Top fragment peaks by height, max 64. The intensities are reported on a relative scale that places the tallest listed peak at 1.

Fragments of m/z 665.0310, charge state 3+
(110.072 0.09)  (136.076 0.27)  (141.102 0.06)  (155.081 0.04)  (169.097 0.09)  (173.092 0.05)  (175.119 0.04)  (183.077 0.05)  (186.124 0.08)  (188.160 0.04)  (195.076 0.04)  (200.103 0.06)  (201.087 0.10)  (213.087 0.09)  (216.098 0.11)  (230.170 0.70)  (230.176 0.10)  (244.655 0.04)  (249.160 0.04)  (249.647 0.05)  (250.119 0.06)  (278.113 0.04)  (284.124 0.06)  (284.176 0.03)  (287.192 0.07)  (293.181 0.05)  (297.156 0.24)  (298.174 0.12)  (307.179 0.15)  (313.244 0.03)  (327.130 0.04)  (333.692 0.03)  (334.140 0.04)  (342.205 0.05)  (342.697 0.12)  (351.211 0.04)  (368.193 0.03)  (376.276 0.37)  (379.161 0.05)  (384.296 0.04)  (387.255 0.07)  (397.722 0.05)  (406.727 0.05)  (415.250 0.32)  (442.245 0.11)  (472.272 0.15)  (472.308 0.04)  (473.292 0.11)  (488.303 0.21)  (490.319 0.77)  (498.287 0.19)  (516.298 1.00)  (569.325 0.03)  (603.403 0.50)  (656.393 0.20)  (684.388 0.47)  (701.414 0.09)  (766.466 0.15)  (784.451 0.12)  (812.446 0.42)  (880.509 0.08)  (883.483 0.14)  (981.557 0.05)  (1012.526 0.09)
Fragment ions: 376.276 is y1 +K[+229.1629] | 490.319 is y2 +N | 603.403 is y3 +L | 766.466 is y4 +Y | 880.509 is y5 +N | 981.557 is y6 +T | 287.192 is b1 +[+229.1629]-G | 415.250 is b2 +Q | 516.298 is b3 +T | 684.388 is b5 +PA | 812.446 is b6 +Q | 883.483 is b7 +A | 1012.526 is b8 +E | 472.308 is y2-H2O | 473.292 is y2-NH3 | 498.287 is b3-H2O | 387.255 is a2 | 488.303 is a3 | 656.393 is a5 | 784.451 is a6 | 141.102 is int. PA-CO | 169.097 is int. PA | 173.092 is int. AE-CO | 183.077 is int. AE-H2O | 200.103 is int. AQ | 201.087 is int. AE | 216.098 is int. TN | 250.119 is int. NY-CO | 278.113 is int. NY | 297.156 is int. PAQ | 368.193 is int. PAQA | 379.161 is int. TNY | 136.076 is imm. Y | 230.170 is whole tag
Proposed peptides:
* [+229.1629]-GQTPAQAETNYLNK[+229.1629] [very high, 99%]
Mods: a TMT 6/10/11-plex tag on the N-terminus and a TMT 6/10/11-plex tag on K14; Chemical formula: C81[13C]8H143N21[15N]2O28; Explained intensity: 79%; Cleavages seen: 12 of 13; Taxon: Homo sapiens; Order taken from the database: P4-A5

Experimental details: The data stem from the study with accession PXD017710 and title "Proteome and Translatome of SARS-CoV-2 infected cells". Sample: Homo sapiens. The peptides come from proteins digested with trypsin. Instrument: Q Exactive HF, HCD.